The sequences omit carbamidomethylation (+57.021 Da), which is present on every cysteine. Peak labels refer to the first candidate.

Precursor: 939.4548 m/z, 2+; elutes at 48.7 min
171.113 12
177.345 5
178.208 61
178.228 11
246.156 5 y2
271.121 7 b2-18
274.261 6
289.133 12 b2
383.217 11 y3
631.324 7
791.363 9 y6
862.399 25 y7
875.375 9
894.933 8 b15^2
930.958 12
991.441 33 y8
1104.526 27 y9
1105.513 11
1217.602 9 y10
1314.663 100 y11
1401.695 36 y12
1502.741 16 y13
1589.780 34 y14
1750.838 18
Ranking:
- KCSTSPLLEACTFHRA | very high
Modifications: only the fixed ones
Elemental formula: C79H128N24O25S2
Monoisotopic mass: 1876.8924 Da
Precursor error: +1.4 ppm
Explained intensity: 69%
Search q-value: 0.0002
Order taken from the database: K1-C2, C11-F13

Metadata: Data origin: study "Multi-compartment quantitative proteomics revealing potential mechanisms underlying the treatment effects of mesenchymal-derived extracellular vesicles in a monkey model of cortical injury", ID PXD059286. The sample is from Macaca mulatta. Recorded for this sample: material: depleted plasma; health: cortical injury of primary motor cortex; time: 14 days after injury (before second infusion). Digestion was done with trypsin. Spectra from Orbitrap Fusion Lumos, fragmentation method HCD.